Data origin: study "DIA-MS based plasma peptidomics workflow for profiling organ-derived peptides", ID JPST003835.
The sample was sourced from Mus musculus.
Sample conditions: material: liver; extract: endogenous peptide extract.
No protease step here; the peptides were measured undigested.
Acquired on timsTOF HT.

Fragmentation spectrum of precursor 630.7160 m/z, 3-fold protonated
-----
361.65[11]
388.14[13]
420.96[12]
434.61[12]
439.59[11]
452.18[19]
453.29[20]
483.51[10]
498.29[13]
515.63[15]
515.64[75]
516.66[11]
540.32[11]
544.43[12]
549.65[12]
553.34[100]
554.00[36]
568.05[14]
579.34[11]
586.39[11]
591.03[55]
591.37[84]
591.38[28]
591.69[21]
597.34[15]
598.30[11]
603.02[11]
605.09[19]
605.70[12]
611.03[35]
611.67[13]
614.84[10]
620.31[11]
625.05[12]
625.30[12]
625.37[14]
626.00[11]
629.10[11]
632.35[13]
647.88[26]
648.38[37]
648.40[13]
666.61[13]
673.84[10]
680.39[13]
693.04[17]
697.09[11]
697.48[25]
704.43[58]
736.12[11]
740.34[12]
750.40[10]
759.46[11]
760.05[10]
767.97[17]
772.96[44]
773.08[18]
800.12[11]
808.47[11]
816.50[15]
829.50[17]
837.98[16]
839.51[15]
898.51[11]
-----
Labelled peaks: 453.29 is b8²⁺ | 597.34 is y10²⁺ | 625.05 is parent-NH3³⁺ | 647.88 is b11²⁺ | 648.38 is b11²⁺ 13C | 697.48 is b6 | 704.43 is b12²⁺ | 772.96 is b13²⁺ | 829.50 is b14²⁺
Best hit: TVRIVKHAFEIIHLLT
Probability correct: 90%
PTMs: none | Monoisotopic mass: 1889.1251 Da | Precursor error: +0.6 ppm | Explained intensity: 20% | Species: Mus musculus | Measured neutral mass: 1889.126 Da